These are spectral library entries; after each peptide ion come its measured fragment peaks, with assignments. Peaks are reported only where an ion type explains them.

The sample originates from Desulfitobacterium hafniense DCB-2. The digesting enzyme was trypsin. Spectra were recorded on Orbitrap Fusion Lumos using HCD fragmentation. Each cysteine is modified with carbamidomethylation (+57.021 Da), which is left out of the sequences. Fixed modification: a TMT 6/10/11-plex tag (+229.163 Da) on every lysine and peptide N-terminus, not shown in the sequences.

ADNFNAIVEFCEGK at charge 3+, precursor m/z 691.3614
120.082=27 (F immonium)
133.044=6 (C(cam) immonium)
185.166=3 (int(IV-CO))
201.125=4 (int(VE-CO))
213.161=2 (int(IV))
229.120=7 (int(VE))
230.172=20 (whole tag)
262.088=3 (int(CE-CO))
262.121=4 (int(NF))
290.083=3 (int(CE))
301.210=4 (b1)
308.109=2 (int(FC))
361.692=3 (y4^2+)
376.279=10 (y1)
416.238=15 (b2)
433.301=52 (y2)
502.287=3 (a3)
530.282=39 (b3)
544.334=11 (y3-H2O)
562.345=34 (y3)
649.357=11 (a4)
677.352=37 (b4)
705.352=2 (y4-NH3)
722.377=33 (y4)
763.401=9 (a5)
774.370=3 (b5-NH3)
791.396=61 (b5)
834.438=22 (a6)
845.409=3 (b6-NH3)
862.433=100 (b6)
869.447=22 (y5)
947.523=6 (a7)
958.492=3 (b7-NH3)
975.518=28 (b7)
980.479=5 (y6-H2O)
998.490=17 (y6)
1074.588=7 (b8)
1097.560=11 (y7)
1203.631=5 (b9)
How sure: firm, 99%

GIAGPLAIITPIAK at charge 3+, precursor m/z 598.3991
183.150=29 (int(PL-CO))
211.145=8 (int(PL))
215.140=9 (int(IT))
226.120=3 (int(AGP))
230.171=30 (whole tag)
282.183=4 (int(PLA))
287.193=3 (b1)
312.194=3 (int(ITP))
328.226=3 (int(IIT))
329.230=14 (y4^2+)
372.284=6 (a2)
376.278=32 (y1)
400.278=12 (b2)
447.316=84 (y2)
471.316=19 (b3)
528.338=93 (b4)
560.400=28 (y3)
625.390=4 (b5)
657.454=86 (y4)
710.480=12 (a6)
738.475=47 (b6)
758.502=24 (y5)
781.517=14 (a7)
809.513=100 (b7)
871.587=8 (y6)
894.600=4 (a8)
922.598=30 (b8)
1035.679=5 (b9)
How sure: firm, 99%

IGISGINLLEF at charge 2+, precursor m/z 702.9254
102.056=1 (E immonium)
120.082=9 (F immonium)
143.119=3 (int(GI-CO))
166.088=13 (y1)
171.114=2 (int(GI))
199.182=3 (int(LL-CO))
200.141=5 (int(IN-CO))
215.141=5 (int(LE-CO))
227.177=2 (int(LL))
228.136=5 (int(IN))
230.172=8 (whole tag)
243.136=3 (int(LE))
277.121=18 (y2-H2O)
285.157=2 (int(GIN))
295.131=1 (y2)
315.262=4 (a1)
341.221=1 (int(INL))
343.257=7 (b1)
400.279=11 (b2)
485.370=6 (a3)
513.365=17 (b3)
572.402=1 (a4)
600.397=16 (b4)
639.408=6 (b5-H2O)
657.419=61 (b5)
742.509=13 (a6)
752.490=1 (b6-H2O)
770.504=35 (b6)
856.552=8 (a7)
867.518=2 (b7-NH3)
884.547=100 (b7)
969.636=11 (a8)
980.606=1 (b8-NH3)
997.632=19 (b8)
How sure: firm, 99%

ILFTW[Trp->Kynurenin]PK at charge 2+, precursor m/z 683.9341
120.081=4 (F immonium)
221.130=1 (int(FT-CO))
230.171=98 (whole tag)
231.114=1 (int(FT-H2O))
233.166=5 (int(LF-CO))
249.125=2 (int(FT))
261.161=4 (int(LF))
292.131=3 (int(TW[Trp->Kynurenin]))
315.261=33 (a1)
343.256=52 (b1)
362.209=1 (int(LFT))
376.278=16 (y1)
428.346=4 (a2)
456.341=37 (b2)
473.331=100 (y2)
575.416=7 (a3)
603.410=20 (b3)
646.380=18 (y3-NH3)
663.407=12 (y3)
674.927=2 (p-H2O^2+)
676.464=3 (a4)
686.448=3 (b4-H2O)
704.459=11 (b4)
764.454=15 (y4)
876.523=5 (b5-H2O)
893.516=1 (y5-H2O)
894.534=23 (b5)
911.524=16 (y5)
1006.599=1 (y6-H2O)
1024.608=18 (y6)
How sure: good, 90%